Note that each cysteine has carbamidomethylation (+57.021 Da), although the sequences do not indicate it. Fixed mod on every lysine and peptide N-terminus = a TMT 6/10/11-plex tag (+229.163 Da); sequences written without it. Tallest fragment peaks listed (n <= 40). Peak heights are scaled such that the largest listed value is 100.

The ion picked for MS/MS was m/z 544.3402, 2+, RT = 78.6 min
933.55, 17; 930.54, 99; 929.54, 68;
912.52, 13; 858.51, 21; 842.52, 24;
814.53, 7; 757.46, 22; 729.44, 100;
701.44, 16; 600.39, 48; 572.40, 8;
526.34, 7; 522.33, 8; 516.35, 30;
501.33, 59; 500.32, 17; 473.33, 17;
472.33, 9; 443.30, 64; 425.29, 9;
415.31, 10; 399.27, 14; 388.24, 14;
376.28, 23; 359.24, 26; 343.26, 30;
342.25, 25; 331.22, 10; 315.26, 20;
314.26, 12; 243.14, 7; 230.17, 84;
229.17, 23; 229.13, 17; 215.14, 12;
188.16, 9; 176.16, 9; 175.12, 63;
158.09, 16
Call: TGLVELAR (prob. 99%)
Modifications: only the fixed ones
Chemical formula: C45[13C]4H87N12[15N]O14
Monoisotopic mass: 1086.6600 Da
Error: +5.4 ppm
Explained intensity: 49%
Protein: Bifunctional purine biosynthesis protein PurH (purH, B8FP05)
Protein positions: 13-20
Taxon: Desulfitobacterium hafniense
Precursor neutral mass: 1086.666 Da
Order taken from the database: none
Assignments: 158.09: y1-17 | 175.12: y1 | 229.13: y2-17 | 230.17: cleaved tag | 331.22: b1 | 359.24: y3 | 388.24: b2 | 473.33: a3 | 501.33: b3 | 572.40: a4 | 600.39: b4 | 701.44: a5 | 729.44: b5 | 757.46: y7 | 814.53: a6 | 842.52: b6

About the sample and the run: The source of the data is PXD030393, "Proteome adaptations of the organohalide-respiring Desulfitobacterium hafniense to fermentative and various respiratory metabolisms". Derived from Desulfitobacterium hafniense DCB-2. Conditions of this sample: strain: DCB-2; material: cells; extract: OFF-Gel peptide fraction; fraction: 05. The digesting enzyme was trypsin. Run on Orbitrap Fusion Lumos, fragmented with HCD.